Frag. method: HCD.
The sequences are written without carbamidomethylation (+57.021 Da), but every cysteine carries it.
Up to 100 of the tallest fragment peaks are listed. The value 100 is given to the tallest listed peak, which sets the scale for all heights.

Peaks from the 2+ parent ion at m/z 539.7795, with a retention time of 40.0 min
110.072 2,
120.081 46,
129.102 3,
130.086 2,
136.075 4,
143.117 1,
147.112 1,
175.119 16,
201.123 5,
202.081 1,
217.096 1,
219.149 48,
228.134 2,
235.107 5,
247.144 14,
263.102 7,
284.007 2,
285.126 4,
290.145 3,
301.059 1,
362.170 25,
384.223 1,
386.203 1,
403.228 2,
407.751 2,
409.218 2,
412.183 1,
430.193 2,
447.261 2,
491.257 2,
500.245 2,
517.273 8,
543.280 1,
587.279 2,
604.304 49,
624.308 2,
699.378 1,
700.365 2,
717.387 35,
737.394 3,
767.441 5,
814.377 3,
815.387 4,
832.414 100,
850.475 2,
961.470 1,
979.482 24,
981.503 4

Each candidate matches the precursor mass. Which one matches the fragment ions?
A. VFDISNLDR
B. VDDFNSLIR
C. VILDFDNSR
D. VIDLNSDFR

The peptide is VFDISNLDR (A). Ion matches (b and y): 10 for A, 2 for B, 2 for C and 2 for D.

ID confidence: 99%
Assignments: 175.12 = y1; 290.15 = y2; 403.23 = y3; 517.27 = y4; 604.30 = y5; 717.39 = y6; 832.41 = y7; 979.48 = y8; 247.14 = b2; 362.17 = b3; 386.20 = y3-NH3; 500.25 = y4-NH3; 587.28 = y5-NH3; 699.38 = y6-H2O; 700.37 = y6-NH3; 815.39 = y7-NH3; 961.47 = y8-H2O; 219.15 = a2; 201.12 = int IS; 202.08 = int SN; 228.13 = int NL; 235.11 = int FD-CO; 263.10 = int FD; 430.19 = int DISN; 120.08 = imm F